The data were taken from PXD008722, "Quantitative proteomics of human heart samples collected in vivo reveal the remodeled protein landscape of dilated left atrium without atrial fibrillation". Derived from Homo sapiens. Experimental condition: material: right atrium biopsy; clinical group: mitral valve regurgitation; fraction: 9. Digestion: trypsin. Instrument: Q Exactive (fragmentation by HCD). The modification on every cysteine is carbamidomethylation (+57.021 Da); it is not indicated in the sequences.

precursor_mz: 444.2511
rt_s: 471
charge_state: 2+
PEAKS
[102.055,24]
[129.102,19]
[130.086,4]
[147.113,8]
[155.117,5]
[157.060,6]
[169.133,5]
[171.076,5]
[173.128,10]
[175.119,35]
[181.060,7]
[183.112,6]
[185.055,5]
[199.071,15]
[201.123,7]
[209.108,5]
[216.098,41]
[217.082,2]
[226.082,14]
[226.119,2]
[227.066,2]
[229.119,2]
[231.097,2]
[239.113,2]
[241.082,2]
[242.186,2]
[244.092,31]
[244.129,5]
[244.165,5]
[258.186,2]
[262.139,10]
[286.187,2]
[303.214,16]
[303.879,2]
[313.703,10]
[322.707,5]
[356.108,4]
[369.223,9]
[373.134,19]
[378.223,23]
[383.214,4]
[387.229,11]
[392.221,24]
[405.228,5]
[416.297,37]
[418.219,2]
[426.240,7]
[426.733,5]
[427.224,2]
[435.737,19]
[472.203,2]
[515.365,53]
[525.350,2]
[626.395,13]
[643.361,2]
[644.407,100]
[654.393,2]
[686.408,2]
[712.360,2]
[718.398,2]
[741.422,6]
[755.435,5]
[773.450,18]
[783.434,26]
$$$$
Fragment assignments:
175.119: y1
303.214: y2
416.297: y3
515.365: y4
258.186: y4^2
644.407: y5
322.707: y5^2
773.450: y6
387.229: y6^2
244.092: b2
373.134: b3
472.203: b4
286.187: y2-NH3
626.395: y5-H2O
313.703: y5-H2O^2
755.435: y6-H2O
378.223: y6-H2O^2
226.082: b2-H2O
227.066: b2-NH3
356.108: b3-NH3
216.098: a2
435.737: p-NH3^2
201.123: int(EV-CO)
229.119: int(EV)
242.186: int(LK)
102.055: imm. E
Best candidate: NEEVLKR
Confidence: very strong
Lower-ranked matches: -
Monoisotopic mass: 886.4872 Da | Precursor error: +0.5 ppm | Explained intensity: 68% | Bonds covered: 6 of 6 | Organism: Homo sapiens | Neutral mass: 886.488 Da